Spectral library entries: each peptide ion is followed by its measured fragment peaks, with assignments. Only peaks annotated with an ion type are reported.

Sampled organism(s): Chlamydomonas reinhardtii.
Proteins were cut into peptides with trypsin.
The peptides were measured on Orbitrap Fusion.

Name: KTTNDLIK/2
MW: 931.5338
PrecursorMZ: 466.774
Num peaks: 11
129.10 100 y1-H2O
130.09 32 y1-NH3
147.11 56 y1
260.20 15 y2
280.64 16 b5^2
373.28 15 y3
458.26 84 p-NH3^2
673.35 26 b6
703.40 51 y6
786.43 16 b7
804.45 91 y7
Conf.: almost certain, 98%

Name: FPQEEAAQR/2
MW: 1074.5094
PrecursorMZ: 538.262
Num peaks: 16
84.04 9 immonium E-H2O
101.07 14 immonium Q
102.06 9 immonium E
120.08 51 immonium F
175.12 9 y1
217.13 32 a2
226.12 23 int PQ
245.13 9 b2
407.20 10 y7-H2O^2
456.21 33 y8-NH3^2
464.73 100 y8^2
574.29 11 y5
703.34 70 y6
814.36 11 y7-NH3
831.39 56 y7
928.45 12 y8
Conf.: almost certain, 99%

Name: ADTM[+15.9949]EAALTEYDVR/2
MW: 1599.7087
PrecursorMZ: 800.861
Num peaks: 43
175.12 16 y1
187.07 6 b2
231.08 5 int TM[+15.9949]-H2O
249.09 18 int TM[+15.9949]
257.16 3 y2-NH3
259.07 3 int M[+15.9949]E-H2O
270.11 15 b3-H2O
274.19 100 y2
277.09 15 int M[+15.9949]E
279.10 2 int YD
288.12 14 b3
330.11 4 int M[+15.9949]EA-H2O
348.12 9 int M[+15.9949]EA
360.12 2 int TM[+15.9949]E-H2O
378.13 15 int TM[+15.9949]E
389.21 14 y3
417.14 12 b4-H2O
419.16 3 int M[+15.9949]EAA
435.15 7 b4
449.17 8 int TM[+15.9949]EA
500.20 2 b5-CH4SO
546.19 11 b5-H2O
552.28 15 y4
564.20 10 b5
571.24 8 b6-CH4SO
617.22 8 b6-H2O
635.23 10 b6
642.27 7 b7-CH4SO
681.32 21 y5
688.26 4 b7-H2O
706.27 7 b7
782.37 75 y6
877.43 3 y7-H2O
895.45 78 y7
948.48 2 y8-H2O
966.49 100 y8
1019.52 3 y9-H2O
1037.52 80 y9
1148.56 11 y10-H2O
1149.54 2 y10-NH3
1166.57 54 y10
1249.61 2 y11-CH4SO
1313.60 7 y11
Conf.: almost certain, 99%

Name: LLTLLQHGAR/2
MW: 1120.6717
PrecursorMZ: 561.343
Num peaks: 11
199.18 81 a2
227.18 34 b2
310.21 27 b3-H2O
328.22 29 b3
397.73 26 y7^2
440.24 69 y4
448.26 79 y8^2
568.29 49 y5
681.38 74 y6
794.46 36 y7
895.51 100 y8
Conf.: almost certain, 99%